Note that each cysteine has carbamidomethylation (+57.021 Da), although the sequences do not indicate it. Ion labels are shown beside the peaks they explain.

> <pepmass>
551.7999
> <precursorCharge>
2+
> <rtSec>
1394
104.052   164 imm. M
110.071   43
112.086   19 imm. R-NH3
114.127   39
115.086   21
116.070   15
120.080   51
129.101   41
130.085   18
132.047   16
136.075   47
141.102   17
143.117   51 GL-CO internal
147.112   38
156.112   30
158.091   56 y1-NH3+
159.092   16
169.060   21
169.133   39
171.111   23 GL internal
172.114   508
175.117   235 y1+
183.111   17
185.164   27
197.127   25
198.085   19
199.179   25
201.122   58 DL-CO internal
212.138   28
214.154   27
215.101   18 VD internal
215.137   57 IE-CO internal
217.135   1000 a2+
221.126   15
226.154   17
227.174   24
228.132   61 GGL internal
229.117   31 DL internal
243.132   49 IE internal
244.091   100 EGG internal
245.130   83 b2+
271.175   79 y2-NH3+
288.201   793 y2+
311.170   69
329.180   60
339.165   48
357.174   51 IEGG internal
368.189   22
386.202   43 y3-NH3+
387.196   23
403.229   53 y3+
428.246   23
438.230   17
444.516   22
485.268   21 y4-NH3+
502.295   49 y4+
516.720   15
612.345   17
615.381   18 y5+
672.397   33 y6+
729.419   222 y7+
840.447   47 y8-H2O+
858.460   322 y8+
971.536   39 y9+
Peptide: MIEGGLVDLR [99%]
Molecular formula: C47H83N13O15S | Monoisotopic mass: 1101.5852 Da | Precursor mass error: +0.0 ppm | Cleavages seen: 9 of 9 | Neutral mass: 1101.585 Da

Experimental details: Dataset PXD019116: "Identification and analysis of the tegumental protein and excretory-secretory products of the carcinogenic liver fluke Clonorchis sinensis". Organisms in this study: Rattus norvegicus and Clonorchis sinensis. Recorded for this sample: time: adult stage. For digestion, trypsin was used. Instrument: LTQ Orbitrap Elite.